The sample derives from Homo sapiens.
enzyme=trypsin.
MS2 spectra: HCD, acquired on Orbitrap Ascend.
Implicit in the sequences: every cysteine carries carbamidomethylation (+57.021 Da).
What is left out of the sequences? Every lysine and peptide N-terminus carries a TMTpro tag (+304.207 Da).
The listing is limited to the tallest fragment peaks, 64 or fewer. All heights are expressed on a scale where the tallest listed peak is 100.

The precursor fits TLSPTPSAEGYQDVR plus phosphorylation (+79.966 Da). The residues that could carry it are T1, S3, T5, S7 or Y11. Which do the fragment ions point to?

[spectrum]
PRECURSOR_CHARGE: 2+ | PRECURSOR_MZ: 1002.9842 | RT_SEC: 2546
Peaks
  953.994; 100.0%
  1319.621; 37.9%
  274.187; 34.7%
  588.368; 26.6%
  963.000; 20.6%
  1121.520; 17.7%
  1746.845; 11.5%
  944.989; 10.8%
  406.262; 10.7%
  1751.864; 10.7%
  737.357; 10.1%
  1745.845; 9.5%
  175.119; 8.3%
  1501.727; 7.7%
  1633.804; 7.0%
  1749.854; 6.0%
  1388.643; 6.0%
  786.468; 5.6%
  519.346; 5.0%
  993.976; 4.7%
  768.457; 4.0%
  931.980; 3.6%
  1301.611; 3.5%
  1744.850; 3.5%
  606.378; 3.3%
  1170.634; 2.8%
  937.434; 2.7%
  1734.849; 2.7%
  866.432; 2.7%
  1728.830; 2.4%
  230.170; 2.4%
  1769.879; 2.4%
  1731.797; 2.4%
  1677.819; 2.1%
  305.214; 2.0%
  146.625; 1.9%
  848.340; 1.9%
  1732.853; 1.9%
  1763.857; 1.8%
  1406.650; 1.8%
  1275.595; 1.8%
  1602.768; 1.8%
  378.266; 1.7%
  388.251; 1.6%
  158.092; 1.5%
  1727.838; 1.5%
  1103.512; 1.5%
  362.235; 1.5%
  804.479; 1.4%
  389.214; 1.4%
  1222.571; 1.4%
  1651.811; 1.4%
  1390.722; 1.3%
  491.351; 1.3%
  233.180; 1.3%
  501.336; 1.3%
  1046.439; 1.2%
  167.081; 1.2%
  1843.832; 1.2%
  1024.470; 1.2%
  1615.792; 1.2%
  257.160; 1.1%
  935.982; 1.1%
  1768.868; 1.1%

It sits on S3: TLS[Phospho]PTPSAEGYQDVR. Ion(s) b(1)+ at 406.262 and b(2)+ at 519.346: match for S3, no match for T1. What is seen for y(11)+ at 1222.571 and y(12)+ at 1319.621 fits S3 and does not fit T5. Fits S3, not S7: y(10)+ at 1121.520, y(11)+ at 1222.571 and y(12)+ at 1319.621.

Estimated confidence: 99%
Peak annotations: 158.09 [y(1)-NH3+]; 175.12 [y(1)+]; 257.16 [y(2)-NH3+]; 274.19 [y(2)+]; 305.21 [tag ion]; 378.27 [a(1)+]; 389.21 [y(3)+]; 406.26 [b(1)+]; 491.35 [a(2)+]; 501.34 [b(2)-H2O+]; 519.35 [b(2)+]; 588.37 [b(3)-H3PO4+]; 737.36 [y(6)+]; 786.47 [b(5)-H3PO4+]; 866.43 [b(5)-H2O+]; 937.43 [y(8)+]; 953.99 [precursor-H3PO4++]; 993.98 [precursor-H2O++]; 1024.47 [y(9)+]; 1103.51 [y(10)-H2O+]; 1121.52 [y(10)+]; 1170.63 [b(9)-H3PO4+]; 1222.57 [y(11)+]; 1301.61 [y(12)-H2O+]; 1319.62 [y(12)+]; 1388.64 [y(13)-H3PO4+]; 1390.72 [b(11)-H3PO4+]; 1501.73 [y(14)-H3PO4+]; 1633.80 [b(13)-H3PO4+]